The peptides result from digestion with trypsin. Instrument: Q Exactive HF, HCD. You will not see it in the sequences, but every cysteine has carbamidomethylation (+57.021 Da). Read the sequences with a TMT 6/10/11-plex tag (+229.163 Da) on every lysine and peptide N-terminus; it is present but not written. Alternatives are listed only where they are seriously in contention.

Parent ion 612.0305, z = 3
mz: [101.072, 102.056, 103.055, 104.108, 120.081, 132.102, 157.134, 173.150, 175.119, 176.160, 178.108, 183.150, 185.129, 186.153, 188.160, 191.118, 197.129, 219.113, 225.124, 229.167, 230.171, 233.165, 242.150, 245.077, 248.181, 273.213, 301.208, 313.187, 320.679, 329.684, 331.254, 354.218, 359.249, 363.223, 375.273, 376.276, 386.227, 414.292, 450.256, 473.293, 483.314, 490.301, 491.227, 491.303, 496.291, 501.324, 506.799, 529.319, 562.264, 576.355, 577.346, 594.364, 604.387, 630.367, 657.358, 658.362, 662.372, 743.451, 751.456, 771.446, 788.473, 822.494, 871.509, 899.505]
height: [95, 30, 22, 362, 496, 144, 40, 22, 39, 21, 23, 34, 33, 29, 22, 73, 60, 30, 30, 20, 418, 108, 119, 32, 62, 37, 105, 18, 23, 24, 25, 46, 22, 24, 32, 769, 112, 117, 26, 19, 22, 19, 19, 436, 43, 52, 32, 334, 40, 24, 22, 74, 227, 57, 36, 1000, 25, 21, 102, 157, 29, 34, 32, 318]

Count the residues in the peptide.
The peptide is 12 residues long.

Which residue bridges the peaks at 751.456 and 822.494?
Spacing 71.038 -> alanine (A), residue mass 71.037.

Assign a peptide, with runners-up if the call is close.
ALDELQLAFLDK
Conf.: firm, 99%
Also possible: none found

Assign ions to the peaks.
b4: 658.36
y1: 376.28
immonium F: 120.08
y2: 491.30
whole tag: 230.17
b3: 529.32
b6: 899.51
y3: 604.39
b5: 771.45
internal LQ: 242.15
b2: 414.29
b1: 301.21
y4: 751.46
immonium Q: 101.07
internal AF-CO: 191.12
a4: 630.37
a3: 501.32
internal LA-CO: 157.13
a1: 273.21
y5: 822.49
internal LA: 185.13
internal DE: 245.08
a6: 871.51
immonium E: 102.06
internal AF: 219.11
y1-NH3: 359.25
a5: 743.45
y2-H2O: 473.29
internal QLA: 313.19

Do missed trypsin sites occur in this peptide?
None present.

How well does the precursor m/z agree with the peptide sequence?
The mass error is +2.4 ppm, as the calculated m/z is 612.0291.